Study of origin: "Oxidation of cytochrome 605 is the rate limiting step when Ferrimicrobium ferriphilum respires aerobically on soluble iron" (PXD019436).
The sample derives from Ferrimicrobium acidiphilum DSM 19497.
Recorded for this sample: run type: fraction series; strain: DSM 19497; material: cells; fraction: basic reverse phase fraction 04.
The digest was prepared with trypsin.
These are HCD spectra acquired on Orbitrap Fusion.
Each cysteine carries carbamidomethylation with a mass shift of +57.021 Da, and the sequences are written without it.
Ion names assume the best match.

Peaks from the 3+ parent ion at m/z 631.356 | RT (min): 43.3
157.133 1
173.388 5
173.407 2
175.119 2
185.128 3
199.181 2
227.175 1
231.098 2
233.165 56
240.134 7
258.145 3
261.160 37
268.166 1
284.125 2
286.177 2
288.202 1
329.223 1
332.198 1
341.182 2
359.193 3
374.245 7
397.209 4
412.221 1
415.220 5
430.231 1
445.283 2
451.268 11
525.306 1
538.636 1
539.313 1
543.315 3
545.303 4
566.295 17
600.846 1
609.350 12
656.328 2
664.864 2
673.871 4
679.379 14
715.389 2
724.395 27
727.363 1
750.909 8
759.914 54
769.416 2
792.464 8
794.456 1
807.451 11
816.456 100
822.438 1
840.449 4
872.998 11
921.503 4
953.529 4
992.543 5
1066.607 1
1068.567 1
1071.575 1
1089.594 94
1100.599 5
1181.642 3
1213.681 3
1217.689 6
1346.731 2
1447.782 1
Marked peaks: 175.119: y1 | 288.202: y2 | 451.268: y3 | 566.295: y4 | 679.379: y5 | 792.464: y6 | 921.503: y7 | 992.543: y8 | 1089.594: y9 | 545.303: y9²⁺ | 1217.689: y10 | 609.350: y10²⁺ | 1346.731: y11 | 673.871: y11²⁺ | 1447.782: y12 | 724.395: y12²⁺ | 759.914: y13²⁺ | 816.456: y14²⁺ | 872.998: y15²⁺ | 261.160: b2 | 374.245: b3 | 445.283: b4 | 1100.599: b10 | 1213.681: b11 | 664.864: y11-H2O²⁺ | 715.389: y12-H2O²⁺ | 750.909: y13-H2O²⁺ | 807.451: y14-H2O²⁺ | 233.165: a2 | 157.133: internal LA-CO | 185.128: internal LA | 199.181: internal LL-CO | 227.175: internal LL | 231.098: internal TE | 240.134: internal EK-H2O | 258.145: internal EK | 268.166: internal LAT-H2O | 286.177: internal LAT | 341.182: internal TEK-H2O | 359.193: internal TEK | 415.220: internal LATE | 430.231: internal ATEK
Sequence: FLLATEKPAELLDYLR
Confidence in the match: 99%
Modified residues: none | Bonds covered: 15 of 15 | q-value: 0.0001 | Protein: Phosphoribosylformylglycinamidine synthase subunit PurL (purL, A0A0D8FVE9) | Location: 677-692 | Precursor neutral mass: 1891.046 Da | Order taken from the database: none